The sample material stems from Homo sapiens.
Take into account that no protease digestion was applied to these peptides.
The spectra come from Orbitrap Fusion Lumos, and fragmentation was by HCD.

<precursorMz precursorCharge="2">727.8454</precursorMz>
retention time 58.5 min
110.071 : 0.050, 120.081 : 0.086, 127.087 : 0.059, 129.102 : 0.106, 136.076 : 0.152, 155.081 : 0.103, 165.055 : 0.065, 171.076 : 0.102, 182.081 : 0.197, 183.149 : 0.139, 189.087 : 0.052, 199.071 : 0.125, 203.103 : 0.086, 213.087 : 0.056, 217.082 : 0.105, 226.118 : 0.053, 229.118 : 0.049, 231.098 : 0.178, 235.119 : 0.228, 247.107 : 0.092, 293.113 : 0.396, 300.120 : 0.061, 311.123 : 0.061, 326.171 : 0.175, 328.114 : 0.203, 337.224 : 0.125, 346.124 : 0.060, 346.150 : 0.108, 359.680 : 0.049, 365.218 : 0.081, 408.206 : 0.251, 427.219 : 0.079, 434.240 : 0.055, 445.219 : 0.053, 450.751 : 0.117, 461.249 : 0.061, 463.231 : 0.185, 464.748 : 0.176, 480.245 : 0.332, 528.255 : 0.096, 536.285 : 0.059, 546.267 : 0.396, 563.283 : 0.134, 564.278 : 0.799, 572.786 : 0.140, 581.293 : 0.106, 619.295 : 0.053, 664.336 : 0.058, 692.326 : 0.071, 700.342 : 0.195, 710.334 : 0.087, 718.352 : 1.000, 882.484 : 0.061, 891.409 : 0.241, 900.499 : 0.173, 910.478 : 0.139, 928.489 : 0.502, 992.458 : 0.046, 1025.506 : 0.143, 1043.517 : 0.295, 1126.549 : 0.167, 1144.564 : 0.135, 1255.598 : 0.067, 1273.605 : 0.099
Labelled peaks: 110.071 imm. H, 127.087 internal PG-CO, 136.076 imm. Y, 155.081 internal PG, 182.081 y1, 189.087 internal DT-CO, 199.071 internal DT-H2O, 203.103 internal TE-CO, 213.087 internal TE-H2O, 217.082 internal DT, 229.118 internal EV, 231.098 internal TE, 235.119 b2, 293.113 y2-H2O, 311.123 y2, 326.171 internal PEV, 328.114 internal DTE-H2O, 346.124 internal DTE, 346.150 b3-H2O, 359.680 b7^2, 365.218 internal PGPI, 408.206 b8^2, 427.219 internal PEVT, 445.219 b4-H2O, 463.231 b4, 464.748 b9^2, 480.245 internal PGPID, 536.285 a5, 546.267 b5-H2O, 564.278 b5, 572.786 b11^2, 581.293 internal PEVTPG, 700.342 b7-H2O, 718.352 b7, 891.409 y8, 900.499 a9, 910.478 b9-H2O, 928.489 b9, 992.458 y9, 1025.506 b10-H2O, 1043.517 b10, 1126.549 b11-H2O, 1144.564 b11, 1255.598 b12-H2O, 1273.605 b12
Call: HPEVTPGPIDTEY
Confidence: 99%
Calculated monoisotopic mass: 1453.6725 Da; Matched intensity: 84%; Bonds covered: 9 of 12; From protein: Carbamoyl-phosphate synthase [ammonia], mitochondrial (CPS1, P31327); Residues: 377-389; Species: Homo sapiens; Observed mass: 1453.676 Da; Order not fixed by the main ion series: H1-P2, E3-V4, P6-G7